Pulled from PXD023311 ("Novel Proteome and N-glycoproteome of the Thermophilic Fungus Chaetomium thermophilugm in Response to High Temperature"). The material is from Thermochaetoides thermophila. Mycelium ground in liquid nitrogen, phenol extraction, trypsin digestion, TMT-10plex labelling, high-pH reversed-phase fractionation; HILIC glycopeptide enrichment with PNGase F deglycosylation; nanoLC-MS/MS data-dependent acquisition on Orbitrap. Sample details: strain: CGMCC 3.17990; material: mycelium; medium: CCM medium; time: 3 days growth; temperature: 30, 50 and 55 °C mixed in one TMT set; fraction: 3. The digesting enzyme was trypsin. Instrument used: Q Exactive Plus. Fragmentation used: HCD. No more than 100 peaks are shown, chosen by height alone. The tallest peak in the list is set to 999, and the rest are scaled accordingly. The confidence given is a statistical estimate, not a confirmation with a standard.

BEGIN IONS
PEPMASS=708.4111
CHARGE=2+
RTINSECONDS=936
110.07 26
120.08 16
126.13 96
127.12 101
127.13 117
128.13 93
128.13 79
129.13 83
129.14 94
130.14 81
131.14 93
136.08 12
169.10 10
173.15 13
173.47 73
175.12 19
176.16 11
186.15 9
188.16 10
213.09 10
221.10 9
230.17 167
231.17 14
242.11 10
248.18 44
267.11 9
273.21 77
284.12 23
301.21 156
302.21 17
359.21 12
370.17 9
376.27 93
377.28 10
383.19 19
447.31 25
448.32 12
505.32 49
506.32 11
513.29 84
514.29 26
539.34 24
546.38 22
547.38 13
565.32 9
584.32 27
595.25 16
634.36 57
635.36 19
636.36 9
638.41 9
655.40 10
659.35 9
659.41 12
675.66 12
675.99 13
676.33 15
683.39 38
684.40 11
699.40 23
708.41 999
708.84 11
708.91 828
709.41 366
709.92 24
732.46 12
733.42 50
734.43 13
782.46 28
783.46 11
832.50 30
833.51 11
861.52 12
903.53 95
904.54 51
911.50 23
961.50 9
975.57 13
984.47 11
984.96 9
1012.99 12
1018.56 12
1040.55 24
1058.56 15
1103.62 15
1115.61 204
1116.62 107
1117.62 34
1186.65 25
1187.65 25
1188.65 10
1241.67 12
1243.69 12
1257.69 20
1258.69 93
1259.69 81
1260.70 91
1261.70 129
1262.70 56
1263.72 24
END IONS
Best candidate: [+229.1629]-APDAVVEEK[+229.1629]
Est. probability: 99%
Not ruled out: n/a
Molecular formula: C57[13C]8H108N12[15N]2O20
Theoretical neutral mass: 1414.8073 Da
Error: +0.2 ppm
Share of listed intensity explained: 80%
Backbone bonds with an ion: 8 of 8
Precursor neutral mass: 1414.808 Da
Fragment assignments: 126.13 reporter, 127.12 reporter, 127.13 reporter, 128.13 reporter, 128.13 reporter, 129.13 reporter, 129.14 reporter, 130.14 reporter, 131.14 reporter, 213.09 internal-PD, 230.17 intact tag, 231.17 intact tag iso1, 273.21 a1, 284.12 internal-PDA, 301.21 b1, 302.21 b1 iso1, 376.27 y1, 377.28 y1 iso1, 383.19 internal-PDAV, 505.32 y2, 506.32 y2 iso1, 513.29 b3, 514.29 b3 iso1, 584.32 b4, 634.36 y3, 635.36 y3 iso1, 636.36 y3 iso2, 655.40 a5, 683.39 b5, 684.40 b5 iso1, 699.40 precursor-18^2, 708.41 precursor^2, 708.91 precursor^2 iso1, 709.41 precursor^2 iso2, 709.92 precursor^2 iso3, 733.42 y4, 782.46 b6, 783.46 b6 iso1, 832.50 y5, 833.51 y5 iso1, 903.53 y6, 904.54 y6 iso1, 911.50 b7, 1018.56 y7, 1040.55 b8, 1115.61 y8, 1116.62 y8 iso1, 1117.62 y8 iso2